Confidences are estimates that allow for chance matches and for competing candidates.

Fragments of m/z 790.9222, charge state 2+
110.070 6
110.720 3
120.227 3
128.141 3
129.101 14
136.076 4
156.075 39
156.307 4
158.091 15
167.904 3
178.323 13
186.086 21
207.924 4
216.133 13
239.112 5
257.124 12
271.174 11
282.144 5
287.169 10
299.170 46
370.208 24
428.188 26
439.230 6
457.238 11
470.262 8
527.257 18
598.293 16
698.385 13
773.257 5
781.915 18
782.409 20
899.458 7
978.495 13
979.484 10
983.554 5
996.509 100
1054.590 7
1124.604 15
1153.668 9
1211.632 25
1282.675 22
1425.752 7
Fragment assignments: 156.08 = y1 +H, 257.12 = y2 +T, 428.19 = y4 +GN, 527.26 = y5 +V, 598.29 = y6 +A, 899.46 = y9 +TTV, 996.51 = y10 +P, 1124.60 = y11 +K, 1211.63 = y12 +S, 1282.68 = y13 +A, 698.39 = y14(2+) +L, 186.09 = b2 +NA, 299.17 = b3 +L, 370.21 = b4 +A, 457.24 = b5 +S, 983.55 = b10, 1054.59 = b11 +A, 1153.67 = b12 +V, 1425.75 = b15 +GNT, 239.11 = y2-H2O, 978.50 = y10-H2O, 979.48 = y10-NH3, 282.14 = b3-NH3, 439.23 = b5-H2O, 158.09 = a2, 271.17 = a3, 781.92 = precursor-H2O(2+), 782.41 = precursor-NH3(2+), 216.13 = int SK, 287.17 = int ASK, 470.26 = int PTTVA, 110.07 = immonium H
Rank 1: NALASKPTTVAVGNTH
Posterior probability: 99%
Competing matches: none
Share of listed intensity explained: 91%
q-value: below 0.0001
Observed mass: 1579.830 Da
Cleavage: one end was not made by the enzyme
Stretches of unproven order: N1-A2, T8-V10, G13-N14

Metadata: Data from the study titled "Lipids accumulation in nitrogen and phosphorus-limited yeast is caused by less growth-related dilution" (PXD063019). Species in the dataset: Yarrowia lipolytica and Rhodotorula toruloides. Conditions of this sample: strain: IFO0880; material: cells; method: label-free data-dependent acquisition, Orbitrap Fusion Lumos. The digestion used trypsin. Fragmentation technique: HCD.